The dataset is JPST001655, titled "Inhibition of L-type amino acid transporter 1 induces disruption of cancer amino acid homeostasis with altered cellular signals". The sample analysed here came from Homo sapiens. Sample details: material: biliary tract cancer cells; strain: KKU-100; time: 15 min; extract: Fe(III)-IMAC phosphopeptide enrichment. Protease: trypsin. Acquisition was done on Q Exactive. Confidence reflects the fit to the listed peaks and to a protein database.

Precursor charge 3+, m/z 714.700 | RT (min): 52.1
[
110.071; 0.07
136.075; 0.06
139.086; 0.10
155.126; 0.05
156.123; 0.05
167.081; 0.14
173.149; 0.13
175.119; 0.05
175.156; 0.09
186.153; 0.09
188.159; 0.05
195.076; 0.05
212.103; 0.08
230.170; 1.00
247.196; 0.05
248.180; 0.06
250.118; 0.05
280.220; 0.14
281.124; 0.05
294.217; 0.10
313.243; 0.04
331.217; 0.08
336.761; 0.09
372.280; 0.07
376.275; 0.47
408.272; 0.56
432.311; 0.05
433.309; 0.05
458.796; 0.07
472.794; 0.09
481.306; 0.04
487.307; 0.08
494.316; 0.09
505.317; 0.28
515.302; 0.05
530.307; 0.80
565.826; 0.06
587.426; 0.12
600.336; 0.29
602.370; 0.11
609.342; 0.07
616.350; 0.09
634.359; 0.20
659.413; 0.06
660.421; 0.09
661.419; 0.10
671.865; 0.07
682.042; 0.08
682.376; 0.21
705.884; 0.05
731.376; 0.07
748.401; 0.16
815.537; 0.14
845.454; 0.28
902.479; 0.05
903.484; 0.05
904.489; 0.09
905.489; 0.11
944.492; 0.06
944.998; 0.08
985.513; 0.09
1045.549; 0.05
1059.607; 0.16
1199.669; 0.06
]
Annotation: int(PN) at 212.10, tag ion at 230.17, b1²⁺ at 294.22, y1 at 376.28, b3²⁺ at 408.27, b4²⁺ at 472.79, y2-H2O at 487.31, y2 at 505.32, b5²⁺ at 530.31, b6²⁺ at 565.83, b1 at 587.43, b7-H3PO4²⁺ at 600.34, y3-H2O at 616.35, y3 at 634.36, p-H3PO4³⁺ at 682.04, b9-H3PO4²⁺ at 705.88, y4-NH3 at 731.38, y4 at 748.40, b3 at 815.54, y5 at 845.45, y7-H3PO4 at 985.51, b5 at 1059.61, b7-H3PO4 at 1199.67
Potential peptides:
#1 [TMT6plex]-K[TMT6plex]LDEDAS[Phospho]PNEEK[TMT6plex] - 99%
PTMs: a TMT 6/10/11-plex tag on the N-terminus, a TMT 6/10/11-plex tag on K1, phosphorylation on S7 and a TMT 6/10/11-plex tag on K12 | Chemical formula: C80[13C]12H152N18[15N]3O34P | Monoisotopic mass: 2141.0862 Da | Matched intensity: 63% | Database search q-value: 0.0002 | From protein: Kinesin light chain 2 (KLC2, Q9H0B6) | Protein's organism: Homo sapiens | Observed mass: 2141.078 Da